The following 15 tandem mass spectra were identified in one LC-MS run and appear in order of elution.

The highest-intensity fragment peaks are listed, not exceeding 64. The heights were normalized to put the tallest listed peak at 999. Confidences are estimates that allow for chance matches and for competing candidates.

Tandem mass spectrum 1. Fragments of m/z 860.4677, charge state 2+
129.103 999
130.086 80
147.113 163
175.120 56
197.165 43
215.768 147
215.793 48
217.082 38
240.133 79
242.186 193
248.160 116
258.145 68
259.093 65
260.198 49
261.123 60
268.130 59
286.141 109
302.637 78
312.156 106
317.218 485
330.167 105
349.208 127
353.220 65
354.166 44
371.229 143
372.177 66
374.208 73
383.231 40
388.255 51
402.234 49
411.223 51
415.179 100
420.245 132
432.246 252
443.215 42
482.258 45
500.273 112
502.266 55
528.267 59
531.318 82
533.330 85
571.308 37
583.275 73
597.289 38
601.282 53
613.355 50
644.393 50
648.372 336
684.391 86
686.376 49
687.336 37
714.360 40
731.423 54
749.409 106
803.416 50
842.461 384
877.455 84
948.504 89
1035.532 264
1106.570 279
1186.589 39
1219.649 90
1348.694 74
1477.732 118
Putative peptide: LKEELASAQSELATTK at M+1
Confidence: 99%
Other candidates: none close
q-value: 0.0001
Protein's organism: Echinococcus multilocularis
Measured neutral mass: 1718.921 Da (M+1 peak)
Order not shown by the fragments: S10-E11
Fragment annotation: 129.103 = y1-18 | 842.461 = b8 | 1106.570 = y11 | 1035.532 = y10 | 242.186 = b2 | 147.113 = y1 | 371.229 = b3 | 420.245 = y4 | 349.208 = y3 | 1477.732 = y14 | 248.160 = y2 | 500.273 = b4 | 749.409 = y7 | 312.156 = int. SEL-18 | 330.167 = int. SEL | 1219.649 = y12 | 948.504 = y9 | 684.391 = b6 | 533.330 = y5 | 877.455 = y8 | 130.086 = y1-17 | 240.133 = int. KE-18 | 1348.694 = y13 | 258.145 = int. KE | 372.177 = int. EEL | 259.093 = int. EE | 353.220 = b3-18 | 613.355 = b5 | 803.416 = y15^2 | 402.234 = y4-18 | 482.258 = b4-18 | 354.166 = int. EEL-18 | 443.215 = int. EELA | 1186.589 = b11 | 217.082 = int. SE

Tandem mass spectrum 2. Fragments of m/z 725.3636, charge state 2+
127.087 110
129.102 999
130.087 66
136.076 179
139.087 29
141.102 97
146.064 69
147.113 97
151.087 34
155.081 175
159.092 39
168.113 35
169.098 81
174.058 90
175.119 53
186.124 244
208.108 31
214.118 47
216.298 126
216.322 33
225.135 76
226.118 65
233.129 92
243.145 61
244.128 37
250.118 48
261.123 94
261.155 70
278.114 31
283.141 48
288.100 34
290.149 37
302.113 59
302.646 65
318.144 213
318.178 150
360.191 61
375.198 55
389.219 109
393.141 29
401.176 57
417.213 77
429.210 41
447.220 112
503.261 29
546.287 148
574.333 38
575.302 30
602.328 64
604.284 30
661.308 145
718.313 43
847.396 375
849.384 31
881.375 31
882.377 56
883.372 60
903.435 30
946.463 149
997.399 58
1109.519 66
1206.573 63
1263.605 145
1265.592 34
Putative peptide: GKGPYVWDVEGNK at M+1
Confidence: 99%
Other candidates: none close
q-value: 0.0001
Protein's organism: Echinococcus multilocularis
Measured neutral mass: 1448.713 Da (M+1 peak)
Order not shown by the fragments: G1-K2
Fragment annotation: 129.102 = y1-18 | 847.396 = y7 | 186.124 = b2 | 318.144 = int. GPY | 136.076 = immonium Y | 155.081 = int. GP | 318.178 = y3 | 946.463 = y8 | 546.287 = y5 | 661.308 = y6 | 1263.605 = y11 | 447.220 = y4 | 127.087 = int. GP-28 | 147.113 = y1 | 261.123 = int. PY | 233.129 = int. PY-28 | 169.098 = b2-17 | 417.213 = int. GPYV | 225.135 = b3-18 | 261.155 = y2 | 130.087 = y1-17 | 1109.519 = y9 | 226.118 = b3-17 | 602.328 = b6 | 1206.573 = y10 | 243.145 = b3 | 360.191 = int. PYV | 302.113 = int. WD | 429.210 = y4-18 | 159.092 = immonium W | 574.333 = a6 | 244.128 = y2-17 | 168.113 = b2-18 | 903.435 = b8 | 503.261 = b5

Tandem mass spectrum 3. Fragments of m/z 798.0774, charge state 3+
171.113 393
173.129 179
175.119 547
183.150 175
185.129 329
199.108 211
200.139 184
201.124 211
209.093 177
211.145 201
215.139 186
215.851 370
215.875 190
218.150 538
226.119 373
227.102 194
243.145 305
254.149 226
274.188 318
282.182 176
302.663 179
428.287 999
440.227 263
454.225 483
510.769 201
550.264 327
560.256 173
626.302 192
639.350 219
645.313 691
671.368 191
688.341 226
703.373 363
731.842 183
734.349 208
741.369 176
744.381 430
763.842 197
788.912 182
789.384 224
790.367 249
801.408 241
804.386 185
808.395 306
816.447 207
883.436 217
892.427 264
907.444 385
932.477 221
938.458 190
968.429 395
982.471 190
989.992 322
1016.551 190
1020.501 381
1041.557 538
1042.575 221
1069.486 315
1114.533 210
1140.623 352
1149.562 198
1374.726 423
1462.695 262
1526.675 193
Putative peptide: AVNKDVDETAAHVEQINEPLAK at M+1
Confidence: 90%
Other candidates: none close
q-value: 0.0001
Protein's organism: Echinococcus multilocularis
Measured neutral mass: 2391.210 Da (M+1 peak)
Order not shown by the fragments: A1-V2, N3-K4, V6-A11, E14-Q15, N17-E18, P19-L20, A21-K22
Fragment annotation: 428.287 = y4 | 1041.557 = y9 | 218.150 = y2 | 171.113 = b2 | 1140.623 = y10 | 989.992 = y18^2 | 1462.695 = b14-17 | 932.477 = y17^2 | 639.350 = y11^2 | 201.124 = y2-17 | 1114.533 = b11 | 626.302 = b12^2 | 671.368 = y6 | 982.471 = b18^2 | 804.386 = b15^2 | 200.139 = y2-18 | 731.842 = b14-17^2 | 282.182 = int. PLA

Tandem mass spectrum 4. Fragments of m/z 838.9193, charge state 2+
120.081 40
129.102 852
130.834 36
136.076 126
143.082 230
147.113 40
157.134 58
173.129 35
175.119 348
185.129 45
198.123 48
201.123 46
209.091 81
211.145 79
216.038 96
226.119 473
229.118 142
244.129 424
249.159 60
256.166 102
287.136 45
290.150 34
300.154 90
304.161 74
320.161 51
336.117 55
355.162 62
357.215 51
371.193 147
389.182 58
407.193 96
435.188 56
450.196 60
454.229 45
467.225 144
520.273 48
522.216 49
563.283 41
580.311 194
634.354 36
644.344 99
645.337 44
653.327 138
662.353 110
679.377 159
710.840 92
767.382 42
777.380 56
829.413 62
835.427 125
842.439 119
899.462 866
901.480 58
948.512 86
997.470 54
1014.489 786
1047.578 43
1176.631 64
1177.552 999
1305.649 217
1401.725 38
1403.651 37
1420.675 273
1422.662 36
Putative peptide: AAIDKYDGYVLYER at M+1
Confidence: 99%
Other candidates: none close
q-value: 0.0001
Protein's organism: Echinococcus multilocularis
Measured neutral mass: 1675.824 Da (M+1 peak)
Order not shown by the fragments: none
Fragment annotation: 1177.552 = y9 | 899.462 = y7 | 1014.489 = y8 | 244.129 = int. DK | 175.119 = y1 | 1420.675 = y11 | 143.082 = b2 | 1305.649 = y10 | 580.311 = y4 | 679.377 = y5 | 371.193 = b4 | 467.225 = y3 | 229.118 = int. ID | 653.327 = y10^2 | 136.076 = immonium Y | 842.439 = y6 | 662.353 = b6 | 256.166 = b3 | 644.344 = b6-18 | 407.193 = int. DKY | 710.840 = y11^2 | 300.154 = int. AID | 304.161 = y2 | 829.413 = precursor-18^2 | 450.196 = y3-17 | 157.134 = int. AI-28 | 777.380 = b7 | 435.188 = int. DGYV | 336.117 = int. YDG | 997.470 = b9 | 320.161 = int. GYV | 357.215 = int. IDK | 522.216 = int. DKYD | 520.273 = int. IDKY | 201.123 = int. ID-28 | 287.136 = y2-17 | 185.129 = int. AI | 767.382 = y12^2 | 563.283 = y4-17 | 1403.651 = y11-17 | 634.354 = a6

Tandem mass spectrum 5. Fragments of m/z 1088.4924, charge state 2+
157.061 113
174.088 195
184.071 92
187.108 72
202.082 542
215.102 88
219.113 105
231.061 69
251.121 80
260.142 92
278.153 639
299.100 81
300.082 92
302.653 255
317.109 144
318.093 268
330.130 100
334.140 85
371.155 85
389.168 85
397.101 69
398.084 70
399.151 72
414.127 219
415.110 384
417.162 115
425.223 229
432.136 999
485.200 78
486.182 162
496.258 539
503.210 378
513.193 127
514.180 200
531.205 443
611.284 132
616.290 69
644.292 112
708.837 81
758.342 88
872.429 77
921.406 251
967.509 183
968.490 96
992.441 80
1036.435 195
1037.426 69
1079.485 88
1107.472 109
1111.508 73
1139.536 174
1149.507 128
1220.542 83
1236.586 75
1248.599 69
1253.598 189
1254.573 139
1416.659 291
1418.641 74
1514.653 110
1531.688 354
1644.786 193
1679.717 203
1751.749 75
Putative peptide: NSDDVIDYNGDRTVDAFMK at M+1
Confidence: 99%
Other candidates: none close
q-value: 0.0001
Protein's organism: Echinococcus multilocularis
Measured neutral mass: 2174.970 Da (M+1 peak)
Order not shown by the fragments: N1-S2, G10-D11, R12-V14, M18-K19
Fragment annotation: 432.136 = b4 | 278.153 = y2 | 202.082 = b2 | 496.258 = y4 | 531.205 = b5 | 415.110 = b4-17 | 503.210 = a5 | 1531.688 = y13 | 1416.659 = y12 | 318.093 = int. SDD | 425.223 = y3 | 414.127 = b4-18 | 1679.717 = b15 | 514.180 = b5-17 | 174.088 = a2 | 1036.435 = b9 | 1644.786 = y14 | 1253.598 = y11 | 967.509 = y8 | 317.109 = b3 | 611.284 = y5 | 513.193 = b5-18 | 417.162 = int. SDDV | 644.292 = b6 | 1514.653 = y13-17 | 219.113 = int. AF | 330.130 = int. DDV | 184.071 = b2-18 | 300.082 = b3-17 | 260.142 = y2-18 | 1079.485 = precursor-17^2 | 215.102 = int. DV | 334.140 = int. DAF | 299.100 = b3-18 | 708.837 = y12^2 | 872.429 = y15^2 | 187.108 = int. DV-28 | 231.061 = int. DD

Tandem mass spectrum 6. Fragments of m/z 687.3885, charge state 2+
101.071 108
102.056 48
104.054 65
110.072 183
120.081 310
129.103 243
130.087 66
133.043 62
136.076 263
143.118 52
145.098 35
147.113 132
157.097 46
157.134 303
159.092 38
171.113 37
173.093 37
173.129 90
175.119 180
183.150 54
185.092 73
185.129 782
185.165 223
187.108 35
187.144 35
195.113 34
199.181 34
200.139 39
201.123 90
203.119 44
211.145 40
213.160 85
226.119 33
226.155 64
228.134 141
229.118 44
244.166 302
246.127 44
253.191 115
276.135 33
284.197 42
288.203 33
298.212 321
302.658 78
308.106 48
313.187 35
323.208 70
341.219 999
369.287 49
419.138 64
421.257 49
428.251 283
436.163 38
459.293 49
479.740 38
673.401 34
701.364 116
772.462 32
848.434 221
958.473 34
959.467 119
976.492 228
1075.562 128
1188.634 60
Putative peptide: IALVQFC(+57.02)ISPPK at M+1
Confidence: 99%
Other candidates: none close
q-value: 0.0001
Protein's organism: Echinococcus multilocularis
Measured neutral mass: 1372.762 Da (M+1 peak)
Order not shown by the fragments: I1-A2, C7-I8
Fragment annotation: 341.219 = y3 | 185.129 = b2 | 298.212 = b3 | 120.081 = immonium F | 157.134 = a2 | 244.166 = y2 | 428.251 = y4 | 129.103 = y1-18 | 976.492 = y8 | 185.165 = int. LV-28 | 848.434 = y7 | 228.134 = int. VQ | 147.113 = y1 | 1075.562 = y9 | 959.467 = y8-17 | 701.364 = y6 | 101.071 = immonium Q | 201.123 = int. IS | 173.129 = int. IS-28 | 213.160 = int. LV | 185.092 = int. SP | 323.208 = y3-18 | 130.087 = y1-17 | 226.155 = y2-18 | 133.043 = immonium C(cam) | 308.106 = int. FC(+57.02) | 157.097 = int. SP-28 | 284.197 = int. ALV | 200.139 = int. VQ-28 | 479.740 = y8-18^2 | 436.163 = int. QFC(+57.02) | 958.473 = y8-18 | 195.113 = int. PP | 276.135 = int. QF

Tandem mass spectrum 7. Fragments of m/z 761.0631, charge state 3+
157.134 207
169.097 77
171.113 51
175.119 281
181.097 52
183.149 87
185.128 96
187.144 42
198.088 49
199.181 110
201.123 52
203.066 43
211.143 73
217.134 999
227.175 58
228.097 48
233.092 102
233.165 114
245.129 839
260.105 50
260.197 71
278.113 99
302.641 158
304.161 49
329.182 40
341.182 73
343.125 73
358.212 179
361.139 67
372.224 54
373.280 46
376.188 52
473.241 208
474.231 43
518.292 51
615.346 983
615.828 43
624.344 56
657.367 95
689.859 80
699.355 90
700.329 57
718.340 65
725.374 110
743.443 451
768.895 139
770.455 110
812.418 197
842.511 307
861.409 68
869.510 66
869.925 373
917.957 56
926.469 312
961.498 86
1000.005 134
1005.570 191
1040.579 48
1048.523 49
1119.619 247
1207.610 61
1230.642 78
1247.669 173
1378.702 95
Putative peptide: LAPFLDSSAMQNYVKPTLER at M+1
Confidence: 99%
Other candidates: none close
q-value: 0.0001
Protein's organism: Echinococcus multilocularis
Measured neutral mass: 2280.167 Da (M+1 peak)
Order not shown by the fragments: L1-A2, T17-L18
Fragment annotation: 217.134 = int. PF-28 | 615.346 = y5 | 245.129 = int. PF | 743.443 = y6 | 869.925 = y15^2 | 926.469 = y16^2 | 842.511 = y7 | 175.119 = y1 | 1119.619 = y9 | 473.241 = int. PFLD | 157.134 = a2 | 812.418 = y14^2 | 1005.570 = y8 | 358.212 = int. PFL | 1247.669 = y10 | 768.895 = y13^2 | 1000.005 = y17^2 | 725.374 = y12^2 | 278.113 = int. NY | 185.128 = b2 | 1378.702 = y11 | 657.367 = b6 | 699.355 = y18^3 | 689.859 = y11^2 | 1230.642 = y10-17 | 169.097 = int. AP | 861.409 = y15-17^2 | 624.344 = y10^2 | 917.957 = y16-17^2 | 372.224 = y6^2 | 376.188 = int. FLD | 518.292 = y4 | 260.105 = int. MQ | 304.161 = y2 | 1048.523 = y18^2 | 203.066 = int. DS | 615.828 = y10-17^2

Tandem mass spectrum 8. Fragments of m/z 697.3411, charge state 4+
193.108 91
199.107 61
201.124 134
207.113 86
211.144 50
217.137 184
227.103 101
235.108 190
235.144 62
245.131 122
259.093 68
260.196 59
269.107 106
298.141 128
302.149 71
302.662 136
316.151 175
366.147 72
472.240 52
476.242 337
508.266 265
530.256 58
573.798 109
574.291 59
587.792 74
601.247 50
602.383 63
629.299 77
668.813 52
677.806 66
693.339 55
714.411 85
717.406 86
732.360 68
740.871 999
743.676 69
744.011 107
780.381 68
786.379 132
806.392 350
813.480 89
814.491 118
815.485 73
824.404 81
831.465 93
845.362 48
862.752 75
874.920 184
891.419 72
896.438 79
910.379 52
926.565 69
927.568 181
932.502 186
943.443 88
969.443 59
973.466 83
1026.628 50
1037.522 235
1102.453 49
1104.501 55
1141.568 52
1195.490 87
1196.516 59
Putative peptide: LSDIKDVEHHMPGFLDATRDWFR at M+1
Confidence: 99%
Other candidates: none close
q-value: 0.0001
Protein's organism: Echinococcus multilocularis
Measured neutral mass: 2785.335 Da (M+1 peak)
Order not shown by the fragments: D6-E8, P12-D16, A17-D20, W21-R23
Fragment annotation: 740.871 = y12^2 | 806.392 = y13^2 | 476.242 = y7^2 | 508.266 = y3 | 1037.522 = b9 | 874.920 = y14^2 | 316.151 = b3 | 201.124 = b2 | 786.379 = y19^3 | 298.141 = b3-18 | 744.011 = y18^3 isotope | 269.107 = int. HM | 943.443 = y15^2 | 629.299 = y15^3 | 587.792 = b10^2 | 891.419 = y22^3 | 302.149 = int. PGF | 743.676 = y18^3 | 732.360 = y12-17^2 | 530.256 = int. PGFLD | 693.339 = b12-17^2 | 472.240 = int. DIKD

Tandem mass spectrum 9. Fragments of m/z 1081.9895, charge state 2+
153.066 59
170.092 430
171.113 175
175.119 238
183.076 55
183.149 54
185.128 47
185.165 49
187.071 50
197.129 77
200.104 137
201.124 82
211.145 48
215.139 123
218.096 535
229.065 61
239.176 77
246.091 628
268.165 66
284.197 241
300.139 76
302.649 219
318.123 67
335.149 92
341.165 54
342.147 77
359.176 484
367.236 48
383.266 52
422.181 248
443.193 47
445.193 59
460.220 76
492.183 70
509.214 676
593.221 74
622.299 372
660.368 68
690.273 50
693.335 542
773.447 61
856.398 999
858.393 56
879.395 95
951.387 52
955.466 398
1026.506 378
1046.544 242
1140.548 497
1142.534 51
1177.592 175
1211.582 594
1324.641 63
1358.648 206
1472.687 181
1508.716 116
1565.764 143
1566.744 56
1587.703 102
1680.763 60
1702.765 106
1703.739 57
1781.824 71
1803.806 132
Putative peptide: NMLTDDNFANAVYALSSC(+57.02)R at M+1
Confidence: 99%
Other candidates: none close
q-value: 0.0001
Protein's organism: Echinococcus multilocularis
Measured neutral mass: 2161.964 Da (M+1 peak)
Order not shown by the fragments: N1-M2
Fragment annotation: 856.398 = y7 | 509.214 = y4 | 246.091 = b2 | 1211.582 = y11 | 693.335 = y6 | 218.096 = a2 | 1140.548 = y10 | 359.176 = b3 | 955.466 = y8 | 1026.506 = y9 | 622.299 = y5 | 422.181 = y3 | 175.119 = y1 | 1358.648 = y12 | 1472.687 = y13 | 171.113 = int. AV | 1803.806 = y16 | 215.139 = int. LT | 335.149 = y2 | 201.124 = int. LS | 342.147 = b3-17 | 197.129 = int. LT-18 | 460.220 = b4 | 492.183 = y4-17 | 318.123 = y2-17 | 229.065 = b2-17 | 445.193 = int. LTDD | 341.165 = b3-18 | 951.387 = b8 | 690.273 = b6 | 185.128 = int. AL | 443.193 = b4-17

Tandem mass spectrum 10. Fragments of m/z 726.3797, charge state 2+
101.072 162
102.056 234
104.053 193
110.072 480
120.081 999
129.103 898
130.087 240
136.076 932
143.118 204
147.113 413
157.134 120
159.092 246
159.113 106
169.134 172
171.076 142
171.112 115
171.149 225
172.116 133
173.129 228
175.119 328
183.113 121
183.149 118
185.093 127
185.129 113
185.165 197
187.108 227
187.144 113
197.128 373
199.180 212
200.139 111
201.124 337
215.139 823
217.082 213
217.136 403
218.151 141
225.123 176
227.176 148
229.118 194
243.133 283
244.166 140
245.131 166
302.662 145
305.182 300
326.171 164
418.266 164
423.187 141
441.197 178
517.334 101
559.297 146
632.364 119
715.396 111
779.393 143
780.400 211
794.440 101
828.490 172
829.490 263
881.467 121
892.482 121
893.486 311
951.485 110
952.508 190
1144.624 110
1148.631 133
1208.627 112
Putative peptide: ELTDVLM(+15.99)DVLSAK at M+2
Confidence: 99%
Other candidates: none close
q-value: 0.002
Protein's organism: Echinococcus multilocularis
Measured neutral mass: 1450.745 Da (M+2 peak)
Order not shown by the fragments: E1-L2, T3-V5
Fragment annotation: 129.103 = y1-18 | 215.139 = a2 | 147.113 = y1 | 201.124 = y2-17 | 893.486 = y8 isotope | 305.182 = y3 | 243.133 = b2 | 130.087 = y1-17 | 102.056 = a1 | 780.400 = y7 isotope | 104.053 = immonium M | 441.197 = b4-18 | 225.123 = b2-18 | 326.171 = b3-18 | 418.266 = y4 | 779.393 = y7 | 218.151 = y2 | 892.482 = y8 | 632.364 = y6 | 200.139 = y2-18 | 715.396 = y7-64 | 517.334 = y5

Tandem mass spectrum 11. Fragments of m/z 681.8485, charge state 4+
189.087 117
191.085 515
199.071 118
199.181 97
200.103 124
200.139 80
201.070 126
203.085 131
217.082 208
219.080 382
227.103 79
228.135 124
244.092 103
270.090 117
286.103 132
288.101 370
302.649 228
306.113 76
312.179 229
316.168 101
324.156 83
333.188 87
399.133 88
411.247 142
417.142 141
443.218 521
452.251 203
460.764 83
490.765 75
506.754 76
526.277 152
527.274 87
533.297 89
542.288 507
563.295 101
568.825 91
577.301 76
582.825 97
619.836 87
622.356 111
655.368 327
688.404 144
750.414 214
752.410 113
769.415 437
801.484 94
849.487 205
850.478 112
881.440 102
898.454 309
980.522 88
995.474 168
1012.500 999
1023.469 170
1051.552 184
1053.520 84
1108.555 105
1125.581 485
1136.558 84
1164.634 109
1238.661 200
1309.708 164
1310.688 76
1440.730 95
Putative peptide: MSSEPPEKVAQVMALLNENLVMHR at M+1
Confidence: 99%
Other candidates: none close
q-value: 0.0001
Protein's organism: Echinococcus multilocularis
Measured neutral mass: 2723.365 Da (M+1 peak)
Order not shown by the fragments: M1-S2, E4-V12, H23-R24
Fragment annotation: 1012.500 = y8 | 443.218 = y3 | 191.085 = a2 | 542.288 = y4 | 1125.581 = y9 | 769.415 = y6 | 219.080 = b2 | 288.101 = b3-18 | 655.368 = y5 | 898.454 = y7 | 312.179 = y2 | 217.082 = int. SE | 452.251 = int. PPEK | 1238.661 = y10 | 995.474 = y8-17 | 1309.708 = y11 | 417.142 = b4-18 | 203.085 = int. MA | 201.070 = b2-18 | 200.103 = int. AQ | 228.135 = int. QV | 199.071 = int. SE-18 | 189.087 = int. SE-28 | 622.356 = int. PPEKVA | 1108.555 = y9-17 | 244.092 = int. NE | 881.440 = y7-17 | 563.295 = y9^2 | 316.168 = int. MAL | 1440.730 = y12 | 619.836 = y10^2 | 324.156 = int. EPP | 200.139 = int. QV-28 | 227.103 = int. EP | 306.113 = b3 | 506.754 = y8^2

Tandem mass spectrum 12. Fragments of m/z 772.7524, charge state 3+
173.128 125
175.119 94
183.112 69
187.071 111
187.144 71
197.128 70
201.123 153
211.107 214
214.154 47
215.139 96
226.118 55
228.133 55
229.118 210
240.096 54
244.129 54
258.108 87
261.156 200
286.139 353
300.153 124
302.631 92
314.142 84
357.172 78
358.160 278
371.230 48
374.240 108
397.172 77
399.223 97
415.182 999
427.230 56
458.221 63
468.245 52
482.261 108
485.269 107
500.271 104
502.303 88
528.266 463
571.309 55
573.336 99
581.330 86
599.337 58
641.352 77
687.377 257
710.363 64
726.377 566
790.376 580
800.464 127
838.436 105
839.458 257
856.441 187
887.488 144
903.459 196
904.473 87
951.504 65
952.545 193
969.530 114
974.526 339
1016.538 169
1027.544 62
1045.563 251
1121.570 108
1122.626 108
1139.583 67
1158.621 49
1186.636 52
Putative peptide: VGELTVEQISTLASSLNAQLNK at M+1
Confidence: 99%
Other candidates: none close
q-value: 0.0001
Protein's organism: Echinococcus multilocularis
Measured neutral mass: 2315.235 Da (M+1 peak)
Order not shown by the fragments: V1-E3, E7-Q8, S10-L12, N21-K22
Fragment annotation: 286.139 = b3 | 974.526 = y9 | 687.377 = y6 | 1045.563 = y10 | 261.156 = y2 | 856.441 = b8 | 887.488 = y8 | 800.464 = y7 | 300.153 = int. GEL | 969.530 = b9 | 482.261 = b5-18 | 374.240 = y3 | 485.269 = y4-17 | 838.436 = b8-18 | 500.271 = b5 | 573.336 = y5 | 399.223 = b4 | 502.303 = y4 | 581.330 = b6-18 | 1139.583 = b11-18 | 458.221 = int. TVEQ | 1027.544 = y10-18 | 599.337 = b6 | 427.230 = int. LNAQ | 571.309 = y11-17^2 | 244.129 = y2-17 | 371.230 = a4

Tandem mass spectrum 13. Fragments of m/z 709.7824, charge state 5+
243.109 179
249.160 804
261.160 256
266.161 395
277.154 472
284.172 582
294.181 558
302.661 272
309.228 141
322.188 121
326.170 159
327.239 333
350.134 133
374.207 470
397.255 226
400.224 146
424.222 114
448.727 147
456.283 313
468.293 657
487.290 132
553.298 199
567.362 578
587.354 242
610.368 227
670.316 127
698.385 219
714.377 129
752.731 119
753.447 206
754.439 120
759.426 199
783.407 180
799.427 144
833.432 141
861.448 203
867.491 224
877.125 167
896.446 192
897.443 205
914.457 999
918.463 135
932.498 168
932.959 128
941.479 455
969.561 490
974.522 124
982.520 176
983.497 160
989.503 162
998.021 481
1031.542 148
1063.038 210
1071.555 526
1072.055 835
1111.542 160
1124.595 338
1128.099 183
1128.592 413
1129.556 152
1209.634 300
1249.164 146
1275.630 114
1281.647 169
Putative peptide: KVVENQTDPLYLFLSERLDGIEDNWVALHK at M+3
Confidence: 90%
Other candidates: none close
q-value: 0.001
Protein's organism: Echinococcus multilocularis
Measured neutral mass: 3543.876 Da (M+3 peak)
Order not shown by the fragments: K1-V3, N5-Q6, P9-L10, S15-E16, R17-D19, G20-I21, H29-K30
Fragment annotation: 914.457 = b8 | 1072.055 = y18^2 isotope | 468.293 = y4 | 284.172 = y2 | 567.362 = y5 | 1071.555 = y18^2 | 998.021 = y17^2 | 277.154 = b5-17^2 | 374.207 = int. PLY | 941.479 = y16^2 | 1128.592 = y19^2 isotope | 266.161 = y2-18 | 1124.595 = b10 | 327.239 = b3 | 456.283 = b4 | 1209.634 = y20^2 | 261.160 = int. LF | 397.255 = y3 | 867.491 = y7 | 698.385 = b6 | 1063.038 = y18-17^2 | 753.447 = y6 | 897.443 = b8-17 | 553.298 = b5-17 | 896.446 = b8-18 | 1128.099 = y19^2 | 243.109 = int. NQ | 982.520 = y8 | 1281.647 = y11 | 989.503 = y17-17^2 | 1111.542 = y9 | 326.170 = int. DPL | 448.727 = b8-18^2 | 400.224 = b7^2 | 799.427 = b7 | 833.432 = y14^2 | 309.228 = b3-18 | 487.290 = int. PLYL | 932.959 = y16-17^2 | 322.188 = int. ALH | 424.222 = int. YLF

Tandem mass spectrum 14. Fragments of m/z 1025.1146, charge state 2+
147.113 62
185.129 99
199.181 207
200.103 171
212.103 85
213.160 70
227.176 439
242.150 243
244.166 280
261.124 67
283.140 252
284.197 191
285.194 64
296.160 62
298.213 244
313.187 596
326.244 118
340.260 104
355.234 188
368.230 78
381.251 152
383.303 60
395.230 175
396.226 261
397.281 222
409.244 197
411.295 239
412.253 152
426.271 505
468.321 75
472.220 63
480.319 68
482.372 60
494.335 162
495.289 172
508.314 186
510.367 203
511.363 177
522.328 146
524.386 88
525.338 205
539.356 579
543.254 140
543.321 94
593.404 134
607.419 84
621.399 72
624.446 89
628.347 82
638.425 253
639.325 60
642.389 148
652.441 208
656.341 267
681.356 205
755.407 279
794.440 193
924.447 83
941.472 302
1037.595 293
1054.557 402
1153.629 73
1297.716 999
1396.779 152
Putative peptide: LLIQALVPYPNAIVGEIPK at M+1
Confidence: 99%
Other candidates: none close
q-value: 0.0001
Protein's organism: Echinococcus multilocularis
Measured neutral mass: 2048.215 Da (M+1 peak)
Order not shown by the fragments: P8-Y9, P10-I13, V14-I17
Fragment annotation: 1297.716 = y12 | 313.187 = int. IQA | 539.356 = b5 | 426.271 = int. LIQA | 227.176 = b2 | 1037.595 = y10 | 244.166 = y2 | 656.341 = int. PYPNAI | 396.226 = int. PNAI | 283.140 = int. PNA | 652.441 = b6 | 199.181 = a2 | 284.197 = int. ALV | 355.234 = int. LIQ | 511.363 = a5 | 412.253 = int. QALV | 381.251 = int. ALVP | 1396.779 = y13 | 642.389 = y6 | 522.328 = b5-17 | 543.254 = int. PYPNA | 340.260 = b3 | 624.446 = a6 | 468.321 = b4 | 472.220 = int. PYPN | 147.113 = y1

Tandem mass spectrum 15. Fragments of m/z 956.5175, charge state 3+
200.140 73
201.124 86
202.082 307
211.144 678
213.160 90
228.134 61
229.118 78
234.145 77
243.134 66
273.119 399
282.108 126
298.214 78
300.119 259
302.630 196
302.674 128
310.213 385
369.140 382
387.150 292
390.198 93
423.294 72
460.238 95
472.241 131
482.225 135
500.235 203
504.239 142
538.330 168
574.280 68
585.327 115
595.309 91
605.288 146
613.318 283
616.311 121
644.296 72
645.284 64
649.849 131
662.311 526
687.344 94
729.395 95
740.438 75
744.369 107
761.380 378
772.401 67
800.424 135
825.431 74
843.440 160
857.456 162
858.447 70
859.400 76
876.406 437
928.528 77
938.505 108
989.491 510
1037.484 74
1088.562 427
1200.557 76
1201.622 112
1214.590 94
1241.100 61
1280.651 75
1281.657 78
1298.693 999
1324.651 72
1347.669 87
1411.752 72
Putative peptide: LALC(+57.02)TGLAGVPSDSLLPIVIDVGTNNEK at M+1
Confidence: 99%
Other candidates: none close
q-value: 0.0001
Protein's organism: Echinococcus multilocularis
Measured neutral mass: 2866.531 Da (M+1 peak)
Order not shown by the fragments: L1-L3, C4-G6, V10-L16, P17-I18, N26-K28
Fragment annotation: 1298.693 = y12 | 211.144 = int. LP | 662.311 = y6 | 989.491 = y9 | 876.406 = y8 | 1088.562 = y10 | 273.119 = int. GTN | 310.213 = int. PIV | 761.380 = y7 | 387.150 = int. PSDS | 613.318 = int. PSDSLL | 300.119 = int. PSD | 500.235 = int. PSDSL | 857.456 = b9 | 605.288 = y5 | 504.239 = y4 | 800.424 = b8 | 649.849 = y12^2 | 282.108 = int. PSD-18 | 616.311 = b6 | 938.505 = b10-18 | 729.395 = b7 | 390.198 = y3 | 213.160 = int. IV | 201.124 = int. SL | 298.214 = b3 | 229.118 = int. ID | 1281.657 = y12-17 | 1324.651 = b14-18 | 423.294 = int. LPIV | 644.296 = y6-18 | 645.284 = y6-17 | 228.134 = int. AGV

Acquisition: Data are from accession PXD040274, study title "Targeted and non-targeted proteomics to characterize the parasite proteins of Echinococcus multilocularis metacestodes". Taxonomy: Echinococcus multilocularis. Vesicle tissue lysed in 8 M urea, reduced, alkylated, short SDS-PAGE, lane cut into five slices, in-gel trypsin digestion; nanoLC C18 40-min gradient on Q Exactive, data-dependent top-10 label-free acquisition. Sample details: material: metacestode vesicle tissue; method: nanoLC C18, Q Exactive, data-dependent label-free. Cleavage enzyme: trypsin. MS2 fragmentation method: HCD.